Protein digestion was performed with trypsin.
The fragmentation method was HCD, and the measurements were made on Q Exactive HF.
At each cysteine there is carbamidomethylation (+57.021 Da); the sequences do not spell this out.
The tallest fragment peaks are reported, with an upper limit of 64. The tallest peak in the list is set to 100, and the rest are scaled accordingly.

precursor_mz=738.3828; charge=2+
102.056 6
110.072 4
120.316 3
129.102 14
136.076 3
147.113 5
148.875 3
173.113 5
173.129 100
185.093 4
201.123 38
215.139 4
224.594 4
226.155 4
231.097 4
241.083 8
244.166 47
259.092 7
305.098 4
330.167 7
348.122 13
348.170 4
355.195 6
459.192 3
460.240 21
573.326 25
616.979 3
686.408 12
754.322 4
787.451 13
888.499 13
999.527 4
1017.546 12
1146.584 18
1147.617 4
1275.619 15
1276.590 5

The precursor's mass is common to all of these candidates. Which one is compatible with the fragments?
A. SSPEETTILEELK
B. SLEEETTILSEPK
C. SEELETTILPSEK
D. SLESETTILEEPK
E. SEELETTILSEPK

Pick B, SLEEETTILSEPK.

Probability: 0.99
Ions assigned:
  173.129 a2
  244.166 y2
  201.123 b2
  573.326 y5
  460.240 y4
  1146.584 y10
  1275.619 y11
  129.102 y1-H2O
  888.499 y8
  787.451 y7
  686.408 y6
  1017.546 y9
  241.083 int(EE-H2O)
  330.167 b3
  259.092 int(EE)
  355.195 y3-H2O
  102.056 E immonium
  147.113 y1
  215.139 int(TI)
  231.097 int(ET)
  226.155 y2-H2O
  999.527 y9-H2O